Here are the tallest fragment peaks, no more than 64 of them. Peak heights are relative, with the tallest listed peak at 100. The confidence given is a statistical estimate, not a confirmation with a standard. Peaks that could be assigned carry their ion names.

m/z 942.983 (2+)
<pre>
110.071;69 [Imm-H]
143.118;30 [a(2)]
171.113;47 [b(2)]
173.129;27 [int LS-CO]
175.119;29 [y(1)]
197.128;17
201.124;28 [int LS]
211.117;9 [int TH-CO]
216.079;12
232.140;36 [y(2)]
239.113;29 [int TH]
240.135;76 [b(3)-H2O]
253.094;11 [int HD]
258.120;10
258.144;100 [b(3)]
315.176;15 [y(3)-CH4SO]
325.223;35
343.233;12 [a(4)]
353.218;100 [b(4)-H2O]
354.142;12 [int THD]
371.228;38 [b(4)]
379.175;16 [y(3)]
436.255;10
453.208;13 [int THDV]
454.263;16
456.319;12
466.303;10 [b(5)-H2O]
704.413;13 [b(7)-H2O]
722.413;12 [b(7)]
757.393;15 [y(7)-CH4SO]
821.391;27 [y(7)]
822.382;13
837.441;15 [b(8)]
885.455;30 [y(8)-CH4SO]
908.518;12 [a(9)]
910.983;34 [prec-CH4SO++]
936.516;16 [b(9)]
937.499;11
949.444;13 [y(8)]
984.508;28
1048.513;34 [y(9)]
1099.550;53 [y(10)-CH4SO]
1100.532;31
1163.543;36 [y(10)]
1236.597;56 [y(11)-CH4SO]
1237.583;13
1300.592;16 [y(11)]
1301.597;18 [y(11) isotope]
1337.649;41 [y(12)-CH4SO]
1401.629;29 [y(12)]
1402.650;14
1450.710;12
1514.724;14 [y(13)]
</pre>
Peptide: GLSILTHDVQSQLNM(+15.99)GR (confidence 0.99)
Mods: oxidation on M15
Formula: C78H133N25O27S
Calculated monoisotopic mass: 1883.9523 Da
Matched intensity: 84%
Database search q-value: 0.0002
Protein: Talin rod domain-containing protein 1 (TLNRD1, Q9H1K6)
Taxon: Homo sapiens
Precursor neutral mass: 1883.951 Da

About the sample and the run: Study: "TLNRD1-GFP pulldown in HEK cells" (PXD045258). Species sampled: Homo sapiens. Sample details: strain: HEK293T; material: cell lysate; genotype: transient expression of GFP-TLNRD1; treatment: GFP-TLNRD1 bait; medium: DMEM with 10% fetal bovine serum; extract: GFP-Trap pulldown. The peptides result from digestion with trypsin. Setup: Orbitrap Fusion Lumos, HCD.